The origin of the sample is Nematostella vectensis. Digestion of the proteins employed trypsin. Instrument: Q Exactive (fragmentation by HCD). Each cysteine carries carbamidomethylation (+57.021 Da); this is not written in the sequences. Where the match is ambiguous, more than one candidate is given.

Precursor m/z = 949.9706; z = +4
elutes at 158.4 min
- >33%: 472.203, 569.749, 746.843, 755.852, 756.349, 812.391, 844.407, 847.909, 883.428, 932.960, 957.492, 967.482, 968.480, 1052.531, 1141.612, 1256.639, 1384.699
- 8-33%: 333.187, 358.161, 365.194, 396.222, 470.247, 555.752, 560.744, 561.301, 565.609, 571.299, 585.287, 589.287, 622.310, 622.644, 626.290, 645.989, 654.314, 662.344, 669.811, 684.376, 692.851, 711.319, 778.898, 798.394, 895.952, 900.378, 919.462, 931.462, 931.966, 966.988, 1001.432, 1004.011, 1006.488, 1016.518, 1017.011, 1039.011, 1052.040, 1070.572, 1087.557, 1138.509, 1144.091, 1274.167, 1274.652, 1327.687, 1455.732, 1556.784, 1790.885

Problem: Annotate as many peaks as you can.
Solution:
333.187 y3
365.194 b3
470.247 y4
560.744 b10-H2O^2
565.609 b16^3
569.749 b10^2
571.299 y5
589.287 b17^3
622.310 b18^3
622.644 b18^3 iso1
626.290 b11^2
645.989 b19^3
669.811 b12^2
684.376 y6
692.851 y13^2
711.319 b13-H2O^2
746.843 b14-H2O^2
755.852 b14^2
756.349 b14^2 iso1
778.898 y15^2
812.391 b15^2
844.407 y7
847.909 b16^2
883.428 b17^2
895.952 y17^2
900.378 b8
931.462 y18^2
931.966 y18^2 iso1
932.960 b18^2
957.492 y8
966.988 y19^2
967.482 y19^2 iso1
968.480 b19^2
1001.432 b9
1004.011 b20^2
1016.518 y20^2
1017.011 y20^2 iso1
1039.011 b21-NH3^2
1052.040 y21^2
1070.572 y9
1087.557 y22^2
1141.612 y10
1144.091 y23^2
1256.639 y11
1327.687 y12
1384.699 y13
1455.732 y14
1556.784 y15
1790.885 y17

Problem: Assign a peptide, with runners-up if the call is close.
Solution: HNLEGYADTHISTAIAAVAASFTAGADAIICLTHTGR - 99%

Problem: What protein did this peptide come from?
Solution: Pyruvate kinase (NEMVEDRAFT_v1g157664, A7RER9), residues 395 to 431.

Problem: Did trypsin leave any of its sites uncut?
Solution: Missed cleavages: none.

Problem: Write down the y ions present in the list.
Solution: y3, y4, y5, y6, y7, y8, y9, y10, y11, y12, y13, y14, y15, y17, y18, y19, y20, y21, y22 and y23.

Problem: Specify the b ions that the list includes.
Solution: b3, b8, b9, b10, b11, b12, b14, b15, b16, b17, b18, b19 and b20.